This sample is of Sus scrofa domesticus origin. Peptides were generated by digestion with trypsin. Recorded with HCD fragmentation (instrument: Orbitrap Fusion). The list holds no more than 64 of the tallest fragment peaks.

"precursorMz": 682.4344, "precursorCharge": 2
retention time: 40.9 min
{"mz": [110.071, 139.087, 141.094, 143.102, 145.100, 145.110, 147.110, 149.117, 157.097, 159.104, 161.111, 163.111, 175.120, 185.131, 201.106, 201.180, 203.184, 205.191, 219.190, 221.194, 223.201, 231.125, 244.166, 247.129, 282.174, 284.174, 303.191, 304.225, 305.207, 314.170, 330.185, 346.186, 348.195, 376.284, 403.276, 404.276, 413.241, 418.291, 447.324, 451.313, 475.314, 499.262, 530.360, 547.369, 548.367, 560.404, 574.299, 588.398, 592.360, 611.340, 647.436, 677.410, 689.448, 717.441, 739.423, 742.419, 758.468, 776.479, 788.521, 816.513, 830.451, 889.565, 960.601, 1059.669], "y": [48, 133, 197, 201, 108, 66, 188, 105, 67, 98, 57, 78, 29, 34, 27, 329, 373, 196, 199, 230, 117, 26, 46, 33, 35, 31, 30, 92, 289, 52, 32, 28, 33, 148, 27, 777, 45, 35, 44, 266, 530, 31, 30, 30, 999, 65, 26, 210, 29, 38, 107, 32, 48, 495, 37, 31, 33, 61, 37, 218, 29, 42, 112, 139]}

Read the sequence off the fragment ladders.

Precursor: m/z 682.4344; charge: 2+; neutral mass: 1362.854 Da.

y ladder (C-terminus first), start = water + proton (19.018):
y1 451.313: +432.295 = K(+304.21)
y2 548.367: +97.054 = P
y3 647.436: +99.069 = V
y4 776.479: +129.043 = E
y5 889.565: +113.086 = L/I
y6 960.601: +71.036 = A
Gap from the last y ion to MH+: 403.26 = V with the terminal +304.21

b ladder from the N-terminus, baseline proton = 1.007:
b1 404.276: +403.269 = V with the terminal +304.21
b2 475.314: +71.038 = A
b3 588.398: +113.084 = L/I
b4 717.441: +129.043 = E
b5 816.513: +99.072 = V
Delta (MH+ - H2O - last b): 529.34 = a gap (could be K(+304.21) + P, in either order)

Record: peptide [iTRAQ8plex]-VAIEVPK[iTRAQ8plex], matched; mass 1362.870 Da, calculated. Caveat: nothing in these steps tells L from I.

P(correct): 99%
Fragment ions:
  314.170 int(AIE)
  376.284 a1
  404.276 b1
  413.241 int(AIEV)
  447.324 a2
  451.313 y1
  475.314 b2
  530.360 y2-H2O
  548.367 y2
  560.404 a3
  588.398 b3
  647.436 y3
  689.448 a4
  717.441 b4
  758.468 y4-H2O
  776.479 y4
  816.513 b5
  889.565 y5
  960.601 y6